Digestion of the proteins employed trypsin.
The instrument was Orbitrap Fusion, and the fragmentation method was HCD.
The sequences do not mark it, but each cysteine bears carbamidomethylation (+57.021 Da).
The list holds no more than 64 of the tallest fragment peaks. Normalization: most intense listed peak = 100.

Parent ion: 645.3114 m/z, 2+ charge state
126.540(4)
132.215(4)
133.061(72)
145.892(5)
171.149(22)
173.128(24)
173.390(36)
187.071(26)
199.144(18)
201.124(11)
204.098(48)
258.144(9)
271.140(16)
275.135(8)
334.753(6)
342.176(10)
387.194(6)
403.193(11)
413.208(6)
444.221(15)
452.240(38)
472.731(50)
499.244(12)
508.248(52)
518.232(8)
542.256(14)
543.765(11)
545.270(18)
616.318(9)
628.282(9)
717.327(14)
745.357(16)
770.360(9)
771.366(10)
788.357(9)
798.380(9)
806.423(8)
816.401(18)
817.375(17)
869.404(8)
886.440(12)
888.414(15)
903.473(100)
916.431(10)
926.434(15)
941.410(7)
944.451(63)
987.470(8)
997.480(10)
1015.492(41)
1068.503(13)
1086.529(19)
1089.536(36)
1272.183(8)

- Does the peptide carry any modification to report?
  Nope.

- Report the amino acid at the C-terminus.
  It is asparagine (N).

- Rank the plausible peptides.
  VVGSMAAEAAGAAAN (0.99)

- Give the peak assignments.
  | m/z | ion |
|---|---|
| 133.061 | y1 |
| 171.149 | a2 |
| 187.071 | y2-NH3 |
| 199.144 | b2 |
| 204.098 | y2 |
| 271.140 | internal AAGA |
| 275.135 | y3 |
| 403.193 | y5 |
| 545.270 | b6 |
| 616.318 | b7 |
| 745.357 | b8 |
| 798.380 | b9-H2O |
| 816.401 | b9 |
| 926.434 | b11-H2O |
| 944.451 | b11 |
| 997.480 | b12-H2O |
| 1015.492 | b12 |
| 1068.503 | b13-H2O |
| 1086.529 | b13 |

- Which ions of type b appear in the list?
  b2, b6, b7, b8, b9, b11, b12 and b13.

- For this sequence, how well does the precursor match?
  The calculated value is m/z 645.3114, and the resulting error is +0.1 ppm.

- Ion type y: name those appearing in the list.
  y1, y2, y3 and y5.